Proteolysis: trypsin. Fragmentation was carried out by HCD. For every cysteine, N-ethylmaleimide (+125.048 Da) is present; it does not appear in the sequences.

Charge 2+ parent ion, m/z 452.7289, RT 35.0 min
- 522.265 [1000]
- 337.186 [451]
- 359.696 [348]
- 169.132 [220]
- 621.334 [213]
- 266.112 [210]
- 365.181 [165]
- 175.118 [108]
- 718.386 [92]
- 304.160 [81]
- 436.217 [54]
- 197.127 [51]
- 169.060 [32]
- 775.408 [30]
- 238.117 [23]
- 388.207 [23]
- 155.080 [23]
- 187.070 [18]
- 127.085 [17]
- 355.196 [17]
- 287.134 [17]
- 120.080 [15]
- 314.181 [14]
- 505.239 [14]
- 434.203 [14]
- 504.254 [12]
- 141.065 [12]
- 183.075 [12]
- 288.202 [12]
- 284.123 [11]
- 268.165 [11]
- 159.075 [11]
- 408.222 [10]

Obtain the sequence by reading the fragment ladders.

With a charge of 2+, the precursor at m/z 452.7289 amounts to 903.443 Da as a neutral molecule.

y series, C-terminal residue first, counted from water plus a proton (19.018):
y1 175.118: +156.100 = R
y2 304.160: +129.042 = E
y4 522.265: +218.105 = a gap that could be A + F
y5 621.334: +99.069 = V
y6 718.386: +97.052 = P
y7 775.408: +57.022 = G
Last y ion to MH+: 129.04 = E

Start at 1.007 (a proton) and follow the b series from the N-terminus:
b? 187.070: +186.063 = a gap that could be W, or A + D, or E + G
b? 284.123: +97.053 = P

The steps fix EGPV<218.105>ER, where a mass stands for residues that they leave open.

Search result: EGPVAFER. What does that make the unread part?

218.105 Da is AF, whose residues add up to 218.106.
Its calculated mass is 903.445 Da, and the precursor gives 903.443.

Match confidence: 99%
Annotation:
m/z 120.080: imm(F)
m/z 127.085: int(GP-CO)
m/z 155.080: int(GP)
m/z 159.075: a2
m/z 169.060: b2-H2O
m/z 169.132: int(PV-CO)
m/z 175.118: y1
m/z 187.070: b2
m/z 197.127: int(PV)
m/z 266.112: b3-H2O
m/z 268.165: int(PVA)
m/z 284.123: b3
m/z 287.134: y2-NH3
m/z 304.160: y2
m/z 359.696: y6 2+
m/z 365.181: b4-H2O
m/z 388.207: y7 2+
m/z 434.203: y3-NH3
m/z 436.217: b5-H2O
m/z 504.254: y4-H2O
m/z 505.239: y4-NH3
m/z 522.265: y4
m/z 621.334: y5
m/z 718.386: y6
m/z 775.408: y7